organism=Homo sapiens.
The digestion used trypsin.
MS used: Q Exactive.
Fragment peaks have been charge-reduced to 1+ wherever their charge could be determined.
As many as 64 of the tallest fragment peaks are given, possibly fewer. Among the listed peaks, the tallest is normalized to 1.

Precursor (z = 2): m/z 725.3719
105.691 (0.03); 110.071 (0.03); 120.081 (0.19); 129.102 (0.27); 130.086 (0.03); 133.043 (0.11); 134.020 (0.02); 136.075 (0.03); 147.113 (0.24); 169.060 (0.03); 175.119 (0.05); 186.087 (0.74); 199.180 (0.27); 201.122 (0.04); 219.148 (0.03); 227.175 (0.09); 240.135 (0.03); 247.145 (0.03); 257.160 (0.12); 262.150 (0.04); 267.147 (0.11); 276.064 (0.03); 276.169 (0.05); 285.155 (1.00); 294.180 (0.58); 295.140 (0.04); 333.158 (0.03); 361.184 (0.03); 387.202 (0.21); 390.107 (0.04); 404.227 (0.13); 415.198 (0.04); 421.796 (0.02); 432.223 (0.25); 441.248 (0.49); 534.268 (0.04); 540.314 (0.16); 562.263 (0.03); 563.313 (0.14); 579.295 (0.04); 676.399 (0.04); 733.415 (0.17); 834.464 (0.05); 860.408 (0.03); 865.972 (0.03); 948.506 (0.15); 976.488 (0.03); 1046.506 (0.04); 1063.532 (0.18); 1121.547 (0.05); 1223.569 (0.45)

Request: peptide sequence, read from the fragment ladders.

Taking the precursor at m/z 725.3719 with its charge of 2+, we get a neutral mass of 1448.729 Da.

y series read C-terminus first; origin at water plus a proton (19.018):
y1 175.119: +156.101 = R
y2 262.150: +87.031 = S
y? 563.313: +301.163 = unidentified residues
y? 676.399: +113.086 = L/I
y? 733.415: +57.016 = G
y? 834.464: +101.049 = T
y? 948.506: +114.042 = N
y? 1063.532: +115.026 = D
y? 1223.569: +160.037 = C(+57.02)
Step from the last y ion to MH+: 226.17 = a gap consistent with L/I + L/I

In the b series, reading runs from the N-terminus and begins at a proton (1.007):
b2 227.175: +226.168 = a gap consistent with L/I + L/I
b3 387.202: +160.027 = C(+57.02)

These steps get as far as <gap 226.168>C(cam)DNTGL<gap 301.163>SR, leaving the gaps open. Mass does not tell L from I, so L stands for either.

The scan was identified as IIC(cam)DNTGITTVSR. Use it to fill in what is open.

- II: calculated 226.168, observed 226.168
- TTV: calculated 301.164, observed 301.163
Total: 1448.729 Da calculated, 1448.729 Da from the precursor.

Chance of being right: 99%
Labelled peaks: 175.12 (y1); 262.15 (y2); 563.31 (y5); 676.40 (y6); 733.42 (y7); 834.46 (y8); 948.51 (y9); 1063.53 (y10); 1223.57 (y11); 227.18 (b2); 387.20 (b3); 1046.51 (y10-NH3); 199.18 (a2); 390.11 (internal C(cam)DN); 133.04 (Imm-C(cam))